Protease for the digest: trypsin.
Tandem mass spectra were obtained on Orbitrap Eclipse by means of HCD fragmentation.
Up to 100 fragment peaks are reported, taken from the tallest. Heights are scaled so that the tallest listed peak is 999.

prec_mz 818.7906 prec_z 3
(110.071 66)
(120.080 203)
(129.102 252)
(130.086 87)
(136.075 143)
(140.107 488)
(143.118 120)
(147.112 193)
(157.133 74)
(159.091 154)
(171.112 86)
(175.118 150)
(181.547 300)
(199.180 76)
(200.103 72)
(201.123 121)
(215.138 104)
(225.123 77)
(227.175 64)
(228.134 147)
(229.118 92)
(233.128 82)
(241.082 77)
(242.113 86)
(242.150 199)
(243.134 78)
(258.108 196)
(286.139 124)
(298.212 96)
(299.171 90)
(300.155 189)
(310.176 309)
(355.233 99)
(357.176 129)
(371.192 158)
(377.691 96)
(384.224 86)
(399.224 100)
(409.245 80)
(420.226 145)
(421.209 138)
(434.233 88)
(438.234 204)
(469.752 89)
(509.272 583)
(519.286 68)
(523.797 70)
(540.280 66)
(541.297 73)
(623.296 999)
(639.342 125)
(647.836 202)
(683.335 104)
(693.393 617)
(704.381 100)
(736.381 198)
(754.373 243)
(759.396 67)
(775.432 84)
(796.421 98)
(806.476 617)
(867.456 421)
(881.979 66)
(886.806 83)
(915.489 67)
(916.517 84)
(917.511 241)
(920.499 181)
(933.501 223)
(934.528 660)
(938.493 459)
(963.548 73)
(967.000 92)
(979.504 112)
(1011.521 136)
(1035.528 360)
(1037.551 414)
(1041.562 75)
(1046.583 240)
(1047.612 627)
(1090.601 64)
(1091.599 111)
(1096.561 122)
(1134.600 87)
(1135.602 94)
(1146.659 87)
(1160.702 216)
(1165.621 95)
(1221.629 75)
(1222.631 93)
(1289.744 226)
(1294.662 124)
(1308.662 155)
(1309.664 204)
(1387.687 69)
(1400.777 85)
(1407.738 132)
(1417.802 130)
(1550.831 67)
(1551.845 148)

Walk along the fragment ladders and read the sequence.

The precursor sits at m/z 818.7906 with charge 3+, so the neutral mass is 2453.350 Da.

y ladder, starting at 19.018 for water plus a proton, read from the C-terminus:
y1 147.112: +128.094 = K
y2 310.176: +163.064 = Y
y3 438.234: +128.058 = Q
y4 509.272: +71.038 = A
y ion 693.393: +184.121 = possibly A + L/I (order not shown)
y ion 806.476: +113.083 = L/I
y ion 934.528: +128.052 = Q
y ion 1047.612: +113.084 = L/I
y ion 1160.702: +113.090 = L/I
y ion 1289.744: +129.042 = E
y ion 1417.802: +128.058 = Q
MH+ - last y ion: 1036.56 = an unresolved gap

b ions in order from the N-terminus, measured from a proton (1.007):
b ion 540.280: +539.273 = an unresolved gap
b ion 639.342: +99.062 = V
b ion 754.373: +115.031 = D
b ion 867.456: +113.083 = L/I
b ion 938.493: +71.037 = A
b ion 1037.551: +99.058 = V
b ion 1165.621: +128.070 = Q
b ion 1294.662: +129.041 = E
b ion 1407.738: +113.076 = L/I

Partial sequence: [539.273 Da]VDLAVQELLQL[184.121 Da]AQYK. L = Leu or Ile.

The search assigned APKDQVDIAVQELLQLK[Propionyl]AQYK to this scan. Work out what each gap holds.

539.273 Da is APKDQ, whose residues add up to 539.270.
184.121 Da is K[Propionyl], whose residues add up to 184.121.
The whole peptide comes to 2453.353 Da, against 2453.350 measured.

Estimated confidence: probable
Marked peaks:
| m/z | ion |
|---|---|
| 934.528 | y(7)+ |
| 1047.612 | y(8)+ |
| 806.476 | y(6)+ |
| 693.393 | y(5)+ |
| 509.272 | y(4)+ |
| 938.493 | b(9)+ |
| 867.456 | b(8)+ |
| 1037.551 | b(10)+ |
| 310.176 | y(2)+ |
| 129.102 | y(1)-H2O+ |
| 754.373 | b(7)+ |
| 917.511 | y(7)-NH3+ |
| 1289.744 | y(10)+ |
| 1160.702 | y(9)+ |
| 438.234 | y(3)+ |
| 647.836 | b(12)++ |
| 242.150 | int. LQ |
| 258.108 | int. QE |
| 147.112 | y(1)+ |
| 300.155 | int. DIA |
| 371.192 | int. QEL |
| 228.134 | int. QV |
| 420.226 | y(3)-H2O+ |
| 136.075 | imm. Y |
| 421.209 | y(3)-NH3+ |
| 1407.738 | b(13)+ |
| 1417.802 | y(11)+ |
| 357.176 | int. VQE |
| 639.342 | b(6)+ |
| 1294.662 | b(12)+ |
| 201.123 | int. DI-CO |
| 143.118 | int. AV-CO |
| 683.335 | int. PKDQVD |
| 215.138 | int. EL-CO |
| 399.224 | int. VDIA |
| 704.381 | b(13)++ |
| 355.233 | int. LLQ |
| 377.691 | b(7)++ |
| 298.212 | int. LK[Propionyl] |
| 1165.621 | b(11)+ |
| 229.118 | int. DI |
| 299.171 | int. AVQ |
| 469.752 | b(9)++ |
| 434.233 | b(8)++ |
| 130.086 | y(1)-NH3+ |
| 171.112 | int. AV |
| 384.224 | int. K[Propionyl]AQ |
| 1400.777 | y(11)-NH3+ |
| 243.134 | int. EL |
| 225.123 | int. EL-H2O |
| 199.180 | int. LL-CO |
| 200.103 | int. AQ |
| 519.286 | b(10)++ |
| 540.280 | b(5)+ |
| 227.175 | int. LL |